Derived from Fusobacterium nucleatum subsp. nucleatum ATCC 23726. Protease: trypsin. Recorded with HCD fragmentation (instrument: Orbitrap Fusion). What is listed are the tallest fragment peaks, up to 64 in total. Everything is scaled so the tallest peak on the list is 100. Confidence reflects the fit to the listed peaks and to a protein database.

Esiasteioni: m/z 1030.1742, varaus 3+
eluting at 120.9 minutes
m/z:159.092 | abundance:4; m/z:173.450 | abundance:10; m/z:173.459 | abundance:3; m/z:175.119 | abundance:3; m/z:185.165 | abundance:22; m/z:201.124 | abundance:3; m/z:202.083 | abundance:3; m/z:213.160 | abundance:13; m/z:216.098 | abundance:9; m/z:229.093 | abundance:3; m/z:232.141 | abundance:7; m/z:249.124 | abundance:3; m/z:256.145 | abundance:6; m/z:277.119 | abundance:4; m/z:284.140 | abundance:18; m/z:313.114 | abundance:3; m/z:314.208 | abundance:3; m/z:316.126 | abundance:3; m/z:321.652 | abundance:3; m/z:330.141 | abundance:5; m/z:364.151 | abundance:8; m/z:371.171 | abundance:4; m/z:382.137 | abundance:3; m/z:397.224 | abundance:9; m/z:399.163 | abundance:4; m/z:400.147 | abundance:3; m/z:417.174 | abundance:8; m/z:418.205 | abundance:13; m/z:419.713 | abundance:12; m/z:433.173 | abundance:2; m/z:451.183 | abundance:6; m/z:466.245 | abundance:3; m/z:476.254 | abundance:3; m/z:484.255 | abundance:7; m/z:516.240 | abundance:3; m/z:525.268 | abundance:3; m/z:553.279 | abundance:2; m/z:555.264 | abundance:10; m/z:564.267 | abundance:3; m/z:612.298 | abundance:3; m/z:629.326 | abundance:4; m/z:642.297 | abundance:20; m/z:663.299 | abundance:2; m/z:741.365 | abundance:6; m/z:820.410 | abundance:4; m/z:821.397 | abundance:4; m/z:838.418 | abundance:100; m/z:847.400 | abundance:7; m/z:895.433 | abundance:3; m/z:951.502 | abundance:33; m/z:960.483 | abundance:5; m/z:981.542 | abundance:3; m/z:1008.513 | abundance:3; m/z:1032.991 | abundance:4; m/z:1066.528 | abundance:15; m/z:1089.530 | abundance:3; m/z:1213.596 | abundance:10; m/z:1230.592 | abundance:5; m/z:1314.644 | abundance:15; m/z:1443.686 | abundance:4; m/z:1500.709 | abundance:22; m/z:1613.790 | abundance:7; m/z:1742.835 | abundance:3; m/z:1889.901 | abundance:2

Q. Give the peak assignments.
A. 175.12 -> y1+ +R; 232.14 -> y2+ +G; 418.21 -> y4+ +GE; 555.26 -> y5+ +H; 642.30 -> y6+ +S; 321.65 -> y6++; 741.37 -> y7+ +V; 838.42 -> y8+ +P; 419.71 -> y8++; 951.50 -> y9+ +I; 476.25 -> y9++; 1066.53 -> y10+ +D; 1213.60 -> y11+ +F; 1314.64 -> y12+ +T; 1443.69 -> y13+ +E; 1500.71 -> y14+ +G; 1613.79 -> y15+ +I; 1742.84 -> y16+ +E; 1889.90 -> y17+ +F; 1230.59 -> y22++; 213.16 -> b2+ +IV; 314.21 -> b3+ +T; 629.33 -> b6+ +NNS; 820.41 -> y8-H2O+; 821.40 -> y8-NH3+; 525.27 -> b5-NH3+; 612.30 -> b6-NH3+; 895.43 -> b8-NH3+; 1008.51 -> b9-NH3+; 185.17 -> a2+; 201.12 -> int(VT); 202.08 -> int(NS); 216.10 -> int(TN); 229.09 -> int(NN); 249.12 -> int(TF); 256.15 -> int(PW-CO); 277.12 -> int(FE); 284.14 -> int(PW); 316.13 -> int(NNS); 330.14 -> int(TNN); 364.15 -> int(SFE); 371.17 -> int(SPW); 397.22 -> int(PWL); 417.17 -> int(TNNS); 451.18 -> int(SSFE); 484.26 -> int(SPWL); 159.09 -> imm. W

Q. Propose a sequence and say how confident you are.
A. IVTNNSPWLSSFEIGETFDIPVSHGEGR
Match confidence: 99%
Next best: nothing close

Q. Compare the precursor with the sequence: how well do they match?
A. With a calculated m/z of 1030.1719, the error comes to +2.3 ppm.

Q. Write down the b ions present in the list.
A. b2, b3 and b6.

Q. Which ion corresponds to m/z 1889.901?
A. The annotation at m/z 1889.901 is y17+, which stands for the last 17 residues (FEIGETFDIPVSHGEGR), charge 1+.

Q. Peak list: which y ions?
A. y1, y2, y4, y5, y6, y7, y8, y9, y10, y11, y12, y13, y14, y15, y16, y17 and y22.